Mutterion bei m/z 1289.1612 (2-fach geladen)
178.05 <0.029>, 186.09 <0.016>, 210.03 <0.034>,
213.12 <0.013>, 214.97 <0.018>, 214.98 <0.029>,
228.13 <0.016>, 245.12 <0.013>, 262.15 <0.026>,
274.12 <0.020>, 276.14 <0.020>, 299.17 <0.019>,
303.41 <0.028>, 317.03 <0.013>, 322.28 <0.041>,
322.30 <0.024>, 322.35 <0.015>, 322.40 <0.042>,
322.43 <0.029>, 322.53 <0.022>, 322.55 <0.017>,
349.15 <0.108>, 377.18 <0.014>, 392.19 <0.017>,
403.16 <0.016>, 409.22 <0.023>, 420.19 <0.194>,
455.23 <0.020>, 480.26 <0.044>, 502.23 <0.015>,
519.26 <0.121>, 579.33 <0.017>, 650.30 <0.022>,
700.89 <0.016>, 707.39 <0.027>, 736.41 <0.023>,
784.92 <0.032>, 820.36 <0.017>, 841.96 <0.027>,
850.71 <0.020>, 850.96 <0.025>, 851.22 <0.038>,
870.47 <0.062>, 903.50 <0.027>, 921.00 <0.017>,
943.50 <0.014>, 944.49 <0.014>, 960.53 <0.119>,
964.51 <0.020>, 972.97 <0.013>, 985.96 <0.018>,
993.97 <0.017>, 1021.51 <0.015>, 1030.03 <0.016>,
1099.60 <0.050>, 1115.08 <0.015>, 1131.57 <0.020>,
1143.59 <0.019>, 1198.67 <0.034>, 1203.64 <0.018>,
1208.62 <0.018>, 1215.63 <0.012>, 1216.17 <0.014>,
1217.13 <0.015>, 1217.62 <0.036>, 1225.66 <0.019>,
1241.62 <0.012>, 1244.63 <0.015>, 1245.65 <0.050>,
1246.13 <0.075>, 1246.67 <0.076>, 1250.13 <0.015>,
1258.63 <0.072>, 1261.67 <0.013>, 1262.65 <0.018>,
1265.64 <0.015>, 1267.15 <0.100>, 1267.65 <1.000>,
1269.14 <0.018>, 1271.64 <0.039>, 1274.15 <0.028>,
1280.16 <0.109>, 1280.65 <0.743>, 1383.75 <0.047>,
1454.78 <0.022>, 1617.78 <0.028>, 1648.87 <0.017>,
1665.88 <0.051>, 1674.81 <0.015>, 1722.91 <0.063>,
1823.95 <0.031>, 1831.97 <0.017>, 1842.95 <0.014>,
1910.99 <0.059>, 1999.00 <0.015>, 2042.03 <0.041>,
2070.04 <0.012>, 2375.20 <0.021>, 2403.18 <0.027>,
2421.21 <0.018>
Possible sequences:
* (+43.01)-TFGAVMSTGPNAGQVRGPVQVAFSR (good, 90%)
Elemental formula: C111H177N35O34S; Calculated monoisotopic mass: 2576.2918 Da; Error: +6.2 ppm; Share of listed intensity explained: 52%; Bonds covered: 19 of 24; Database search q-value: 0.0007; Protein match: CRISPR-associated protein Csd2 (NITINOP_2581, A0A0S4KSV4); Protein positions: 115-139; Residues the ladder does not order: P10-N11, G13-R16, P18-V19
Peak assignments:
* 186.09 = int NA
* 228.13 = int QV
* 245.12 = y2-NH3+
* 262.15 = y2+
* 274.12 = b2-H2O+
* 276.14 = int FGA
* 299.17 = int QVA
* 349.15 = b3+
* 392.19 = y3-NH3+
* 409.22 = y3+
* 420.19 = b4+
* 480.26 = y4+
* 519.26 = b5+
* 579.33 = y5+
* 650.30 = b6+
* 700.89 = y13++
* 707.39 = y6+
* 736.41 = y14++
* 784.92 = y15-NH3++
* 820.36 = b8-H2O+
* 841.96 = y16++
* 870.47 = y17++
* 903.50 = y8+
* 921.00 = y18++
* 943.50 = y9-NH3+
* 960.53 = y9+
* 964.51 = y19++
* 1021.51 = y20-NH3++
* 1030.03 = y20++
* 1099.60 = y10-NH3+
* 1115.08 = y22++
* 1143.59 = y23++
* 1198.67 = y11-NH3+
* 1208.62 = y24-NH3++
* 1217.13 = y24++
* 1280.16 = precursor-H2O++
* 1280.65 = precursor-NH3++
* 1383.75 = y13-NH3+
* 1454.78 = y14-NH3+
* 1617.78 = b16+
* 1665.88 = y16-NH3+
* 1674.81 = b17+
* 1722.91 = y17-NH3+
* 1823.95 = y18-NH3+
* 1910.99 = y19-NH3+
* 1999.00 = b20+
* 2042.03 = y20-NH3+
* 2375.20 = a24+
* 2403.18 = b24+

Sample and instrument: The biological material was derived from Candidatus Nitrospira inopinata. Protein cleavage by trypsin. Acquisition: HCD on Q Exactive HF.